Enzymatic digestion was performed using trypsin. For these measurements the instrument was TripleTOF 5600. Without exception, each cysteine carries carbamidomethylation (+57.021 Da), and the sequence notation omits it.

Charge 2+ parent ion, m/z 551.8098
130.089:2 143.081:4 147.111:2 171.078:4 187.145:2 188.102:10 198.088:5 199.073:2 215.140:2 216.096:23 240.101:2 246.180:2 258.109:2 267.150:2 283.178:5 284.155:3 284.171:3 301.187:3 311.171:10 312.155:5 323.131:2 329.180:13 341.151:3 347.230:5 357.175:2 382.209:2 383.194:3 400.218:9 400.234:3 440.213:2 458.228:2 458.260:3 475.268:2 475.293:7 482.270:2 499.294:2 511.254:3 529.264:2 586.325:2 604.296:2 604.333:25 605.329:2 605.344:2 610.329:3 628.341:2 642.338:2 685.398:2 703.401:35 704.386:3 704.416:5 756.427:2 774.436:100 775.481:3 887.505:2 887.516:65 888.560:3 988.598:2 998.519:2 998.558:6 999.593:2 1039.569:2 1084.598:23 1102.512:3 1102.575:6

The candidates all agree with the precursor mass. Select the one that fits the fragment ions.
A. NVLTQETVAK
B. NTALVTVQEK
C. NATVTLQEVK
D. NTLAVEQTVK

D

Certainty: 0.99
What each peak is: y_1-NH3 = 130.089, y_1 = 147.111, internal TL-CO = 187.145, a_2 = 188.102, b_2-H2O = 198.088, b_2-NH3 = 199.073, internal TL = 215.140, b_2 = 216.096, y_2 = 246.180, internal EQ = 258.109, a_3 = 301.187, b_3-H2O = 311.171, b_3-NH3 = 312.155, b_3 = 329.180, y_3 = 347.230, internal VEQ = 357.175, b_4-H2O = 382.209, b_4-NH3 = 383.194, b_4 = 400.218, internal VEQT = 458.228, y_4-NH3 = 458.260, y_4 = 475.293, b_5-NH3 = 482.270, b_5 = 499.294, y_5-H2O = 586.325, y_5 = 604.333, b_6-H2O = 610.329, b_6 = 628.341, y_6-H2O = 685.398, y_6 = 703.401, y_7-H2O = 756.427, y_7 = 774.436, y_8 = 887.516